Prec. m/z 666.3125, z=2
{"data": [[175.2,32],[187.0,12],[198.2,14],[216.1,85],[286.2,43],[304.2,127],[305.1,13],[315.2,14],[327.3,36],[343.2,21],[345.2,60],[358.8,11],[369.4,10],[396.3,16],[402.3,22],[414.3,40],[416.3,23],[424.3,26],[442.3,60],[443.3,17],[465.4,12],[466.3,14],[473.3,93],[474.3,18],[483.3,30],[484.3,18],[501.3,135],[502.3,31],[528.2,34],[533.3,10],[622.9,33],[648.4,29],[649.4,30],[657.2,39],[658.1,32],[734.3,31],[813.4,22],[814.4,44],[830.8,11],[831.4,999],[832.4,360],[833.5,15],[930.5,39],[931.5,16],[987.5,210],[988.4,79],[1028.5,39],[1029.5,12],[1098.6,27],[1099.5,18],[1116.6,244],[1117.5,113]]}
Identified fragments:
175.2 → y1
198.2 → b2-H2O
216.1 → b2
286.2 → y2-H2O
304.2 → y2
327.3 → b3-H2O
343.2 → b7++
345.2 → b3
402.3 → b4
416.3 → y7++
473.3 → a5
483.3 → b5-H2O
501.3 → b5
502.3 → b5 M+1
533.3 → y4
622.9 → y11++
734.3 → y6
813.4 → y7-H2O
814.4 → y7-NH3
831.4 → y7
832.4 → y7 M+1
930.5 → y8
931.5 → y8 M+1
987.5 → y9
988.4 → y9 M+1
1028.5 → b10
1029.5 → b10 M+1
1098.6 → y10-H2O
1116.6 → y10
1117.5 → y10 M+1
Top hit: SKEGVPSNNDER
Posterior probability: 99%
Precursor mass error: -0.7 ppm
Share of listed intensity explained: 86%
Cleavages seen: 10 of 11
Residues whose order the peaks leave open: N9-D10

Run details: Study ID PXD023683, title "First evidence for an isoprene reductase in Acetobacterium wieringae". The sample: organism: enrichment culture (Acetobacterium wieringae and Comamonas sp.); material: cells; medium: H2/bicarbonate minimal medium; treatment: no isoprene; time: 10 days. Digestion protease: trypsin. Spectra from Orbitrap Fusion Lumos, fragmentation method HCD. Fragments were measured at unit resolution, so match them within 0.5 m/z.